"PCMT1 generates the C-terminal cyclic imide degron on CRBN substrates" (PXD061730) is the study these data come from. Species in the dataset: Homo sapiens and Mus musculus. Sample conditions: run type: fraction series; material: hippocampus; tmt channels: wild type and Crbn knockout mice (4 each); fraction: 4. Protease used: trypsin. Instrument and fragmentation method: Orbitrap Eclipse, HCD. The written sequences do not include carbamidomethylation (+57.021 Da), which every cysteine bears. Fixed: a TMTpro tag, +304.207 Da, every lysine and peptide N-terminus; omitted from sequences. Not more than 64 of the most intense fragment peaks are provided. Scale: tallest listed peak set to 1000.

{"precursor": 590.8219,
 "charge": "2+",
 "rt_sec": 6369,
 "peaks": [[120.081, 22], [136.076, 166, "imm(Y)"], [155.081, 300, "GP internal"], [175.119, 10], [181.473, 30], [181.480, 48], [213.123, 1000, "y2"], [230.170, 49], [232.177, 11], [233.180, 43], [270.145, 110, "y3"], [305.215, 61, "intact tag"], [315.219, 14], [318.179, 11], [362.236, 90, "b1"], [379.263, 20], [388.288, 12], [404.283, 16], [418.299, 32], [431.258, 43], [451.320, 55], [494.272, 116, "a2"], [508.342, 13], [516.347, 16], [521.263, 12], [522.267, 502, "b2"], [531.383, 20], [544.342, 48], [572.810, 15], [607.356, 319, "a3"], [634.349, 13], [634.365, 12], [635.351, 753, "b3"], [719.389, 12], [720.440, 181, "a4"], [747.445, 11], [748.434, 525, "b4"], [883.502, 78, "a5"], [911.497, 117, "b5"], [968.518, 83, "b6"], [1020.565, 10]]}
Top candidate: GCLLYGPP
Estimated confidence: very high, 98%
Modified residues: only the fixed ones | Elemental formula: C48[13C]7H86N10[15N]2O14S | Theoretical neutral mass: 1179.6283 Da | Mass error: +0.8 ppm | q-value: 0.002 | Protein match: 26S proteasome regulatory subunit 10B (PSMC6, P62333) | Organism: Homo sapiens | Peptide ends: one end was not made by the enzyme